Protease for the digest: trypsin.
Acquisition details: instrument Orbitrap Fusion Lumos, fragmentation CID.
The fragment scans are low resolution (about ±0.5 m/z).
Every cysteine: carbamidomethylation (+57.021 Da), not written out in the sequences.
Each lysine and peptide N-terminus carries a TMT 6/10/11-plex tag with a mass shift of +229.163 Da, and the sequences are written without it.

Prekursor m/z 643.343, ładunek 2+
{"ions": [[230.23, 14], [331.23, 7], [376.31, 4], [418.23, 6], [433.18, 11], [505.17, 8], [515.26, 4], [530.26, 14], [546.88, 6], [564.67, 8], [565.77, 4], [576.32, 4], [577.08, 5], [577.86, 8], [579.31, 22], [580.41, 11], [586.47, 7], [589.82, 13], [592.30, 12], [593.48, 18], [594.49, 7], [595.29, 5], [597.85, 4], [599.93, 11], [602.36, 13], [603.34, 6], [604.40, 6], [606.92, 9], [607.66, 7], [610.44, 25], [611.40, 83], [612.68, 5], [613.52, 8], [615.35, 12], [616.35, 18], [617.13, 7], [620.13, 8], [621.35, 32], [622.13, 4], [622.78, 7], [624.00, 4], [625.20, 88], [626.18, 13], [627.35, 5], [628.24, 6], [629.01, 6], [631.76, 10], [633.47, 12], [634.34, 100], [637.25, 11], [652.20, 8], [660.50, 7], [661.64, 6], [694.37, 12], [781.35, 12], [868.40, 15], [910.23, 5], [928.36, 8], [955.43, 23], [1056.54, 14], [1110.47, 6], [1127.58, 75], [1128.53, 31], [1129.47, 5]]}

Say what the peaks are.
634.34 (precursor-H2O^2) | 955.43 (y7) | 593.48 (y3) | 868.40 (y6) | 781.35 (y5) | 694.37 (y4) | 592.30 (b4) | 433.18 (y2) | 505.17 (b3) | 594.49 (y3 13C) | 331.23 (b1) | 418.23 (b2) | 376.31 (y1) | 576.32 (y3-NH3)

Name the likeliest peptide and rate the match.
TSSSTCGK - 99%

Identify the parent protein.
Cation-independent mannose-6-phosphate receptor (Igf2r, G3V824), residues 2218 to 2225.

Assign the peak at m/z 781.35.
Peak m/z 781.35 -> y5: the last 5 residues (STCGK), charge 1+.

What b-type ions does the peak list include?
b1, b2, b3 and b4.